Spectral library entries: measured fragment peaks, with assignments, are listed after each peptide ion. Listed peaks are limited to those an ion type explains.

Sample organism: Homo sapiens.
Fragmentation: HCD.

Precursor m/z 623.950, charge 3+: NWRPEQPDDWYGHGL
- 110.072 / 30.7% imm H
- 136.076 / 15.9% imm Y
- 159.092 / 56.9% imm W
- 195.087 / 19.9% internal GH
- 213.086 / 25.1% internal PD
- 273.134 / 50.2% a2
- 284.102 / 12.8% b2-NH3
- 301.129 / 15.8% b2
- 326.184 / 38.8% y3
- 328.113 / 25.8% internal PDD
- 333.653 / 15.0% b5-NH3(2+)
- 355.162 / 16.4% internal PEQ
- 365.193 / 10.3% y4-H2O
- 383.203 / 53.0% y4
- 397.683 / 16.9% b6-NH3(2+)
- 406.196 / 17.7% b6(2+)
- 457.230 / 30.4% b3
- 511.263 / 20.6% internal RPEQ
- 521.229 / 12.2% y9-H2O(2+)
- 530.230 / 49.9% y9(2+)
- 546.267 / 51.6% y5
- 655.327 / 13.8% a5
- 666.298 / 18.4% b5-NH3
- 683.326 / 76.9% b5
- 732.347 / 31.7% y6
- 783.391 / 16.8% a6
- 785.354 / 18.5% y13(2+)
- 785.860 / 22.9% y13(2+) isotope
- 794.357 / 20.5% b6-NH3
- 811.384 / 100.0% b6
- 847.371 / 37.7% y7
- 962.400 / 26.9% y8
- 1023.455 / 10.7% b8
- 1041.441 / 23.8% y9-H2O
- 1059.454 / 64.9% y9
- 1138.491 / 15.6% b9
Assignment confidence: 0.99

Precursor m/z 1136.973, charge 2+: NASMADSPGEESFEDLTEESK
- 147.112 / 6.2% y1
- 158.092 / 10.4% a2
- 169.061 / 6.1% b2-NH3
- 186.087 / 45.0% b2
- 191.085 / 5.6% internal SM-CO
- 219.079 / 14.6% internal SM
- 234.145 / 23.1% y2
- 245.125 / 8.8% a3
- 255.109 / 72.1% b3-H2O
- 272.106 / 3.7% internal ASM-H2O
- 273.119 / 26.6% b3
- 274.103 / 7.6% internal ADS
- 290.116 / 8.8% internal ASM
- 318.113 / 8.6% internal MAD
- 345.178 / 11.2% y3-H2O
- 363.186 / 13.9% y3
- 386.150 / 40.3% b4-H2O
- 404.160 / 10.9% b4
- 405.143 / 22.4% internal SMAD
- 413.168 / 11.7% internal PGEE
- 457.184 / 9.6% b5-H2O
- 458.169 / 14.4% b5-NH3
- 474.222 / 7.1% y4-H2O
- 475.197 / 20.2% b5
- 492.233 / 13.5% y4
- 500.197 / 7.4% internal PGEES
- 572.207 / 7.2% b6-H2O
- 573.201 / 10.4% b6-NH3
- 590.225 / 18.5% b6
- 593.277 / 39.6% y5
- 659.243 / 15.8% b7-H2O
- 660.236 / 16.7% b7-NH3
- 677.255 / 27.1% b7
- 706.366 / 22.6% y6
- 790.344 / 6.7% y14-NH3(2+)
- 798.849 / 39.1% y14(2+)
- 821.389 / 26.6% y7
- 842.362 / 7.5% y15(2+)
- 842.866 / 10.0% y15(2+) isotope
- 950.429 / 16.7% y8
- 1097.496 / 14.3% y9
- 1184.532 / 28.7% y10
- 1313.580 / 20.1% y11
- 1442.619 / 3.9% y12
- 1499.638 / 18.1% y13
- 1579.659 / 11.9% y14-NH3
- 1596.695 / 100.0% y14
- 1683.726 / 22.0% y15
- 1684.717 / 30.0% y15 isotope
- 1780.736 / 6.5% y16-H2O
- 1798.750 / 16.4% y16
Assignment confidence: 0.99

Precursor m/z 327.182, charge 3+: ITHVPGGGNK
- 110.072 / 45.9% imm H
- 129.102 / 38.5% y1-H2O
- 130.087 / 9.1% y1-NH3
- 147.113 / 10.1% y1
- 155.082 / 7.0% internal PG
- 172.071 / 4.1% internal GN
- 209.140 / 16.7% internal HV-CO
- 211.119 / 2.8% internal TH-CO
- 212.103 / 2.8% internal PGG
- 221.103 / 9.7% internal TH-H2O
- 237.135 / 13.1% internal HV
- 239.114 / 100.0% internal TH
- 244.129 / 4.7% y2-NH3
- 261.155 / 6.9% y2
- 265.138 / 5.2% y6(2+)
- 269.124 / 8.3% internal PGGG
- 286.115 / 5.2% internal GGGN
- 318.178 / 6.8% y3
- 320.171 / 8.7% internal THV-H2O
- 334.187 / 24.8% b3-H2O
- 338.182 / 51.0% internal THV
- 352.198 / 51.3% b3
- 375.199 / 19.6% y4
- 383.166 / 7.9% internal PGGGN
- 415.193 / 3.9% y5-NH3
- 423.271 / 5.6% a4
- 432.220 / 53.1% y5
- 451.266 / 7.2% b4
- 512.250 / 8.9% y6-NH3
- 529.273 / 86.8% y6
- 628.342 / 23.3% y7
Assignment confidence: 0.99

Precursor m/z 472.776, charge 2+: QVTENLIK
- 129.104 / 17.7% y1-H2O
- 130.088 / 24.2% y1-NH3
- 147.114 / 46.7% y1
- 200.141 / 40.5% a2
- 203.104 / 7.7% internal TE-CO
- 210.126 / 13.5% b2-H2O
- 211.110 / 10.4% b2-NH3
- 213.089 / 4.1% internal TE-H2O
- 228.137 / 12.9% b2
- 231.100 / 13.8% internal TE
- 242.188 / 2.8% y2-H2O
- 244.095 / 4.6% internal EN
- 260.199 / 25.2% y2
- 311.174 / 3.8% b3-H2O
- 312.158 / 13.1% b3-NH3
- 327.134 / 3.7% internal TEN-H2O
- 339.169 / 2.9% internal ENL-H2O
- 341.224 / 5.4% internal NLI
- 345.144 / 21.9% internal TEN
- 350.209 / 7.2% y6-H2O(2+)
- 357.179 / 5.7% internal ENL
- 359.214 / 13.9% y6(2+)
- 373.284 / 9.2% y3
- 430.234 / 7.3% a4
- 440.218 / 8.6% b4-H2O
- 441.204 / 4.8% b4-NH3
- 458.229 / 21.3% b4
- 463.773 / 100.0% precursor-H2O(2+)
- 470.307 / 3.6% y4-NH3
- 487.329 / 34.0% y4
- 554.262 / 37.6% b5-H2O
- 598.362 / 8.0% y5-H2O
- 616.372 / 30.5% y5
- 667.347 / 50.9% b6-H2O
- 699.408 / 6.2% y6-H2O
- 700.396 / 4.6% y6-NH3
- 717.421 / 95.1% y6
- 780.432 / 12.2% b7-H2O
- 816.491 / 6.6% y7
Assignment confidence: 0.90

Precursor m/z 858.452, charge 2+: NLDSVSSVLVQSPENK
- 147.114 / 7.1% y1
- 200.141 / 86.2% a2
- 211.110 / 12.2% b2-NH3
- 227.105 / 7.3% internal PE
- 228.136 / 86.1% b2
- 261.158 / 21.4% y2
- 326.138 / 7.9% b3-NH3
- 341.149 / 8.2% internal PEN
- 343.165 / 32.7% b3
- 412.186 / 38.5% b4-H2O
- 430.197 / 27.3% b4
- 469.242 / 7.3% y4-H2O
- 470.230 / 11.5% y4-NH3
- 487.255 / 100.0% y4
- 511.255 / 31.0% b5-H2O
- 529.267 / 13.0% b5
- 556.274 / 7.5% y5-H2O
- 574.289 / 76.1% y5
- 598.291 / 8.5% b6-H2O
- 684.336 / 12.1% y6-H2O
- 685.323 / 34.9% b7-H2O
- 702.348 / 41.0% y6
- 784.390 / 20.0% b8-H2O
- 801.417 / 56.8% y7
- 897.474 / 11.7% b9-H2O
- 914.502 / 69.8% y8
- 1013.572 / 20.7% y9
- 1100.604 / 32.5% y10
- 1187.640 / 93.8% y11
- 1286.707 / 13.9% y12
- 1373.741 / 17.3% y13
- 1488.767 / 24.9% y14
Assignment confidence: 0.99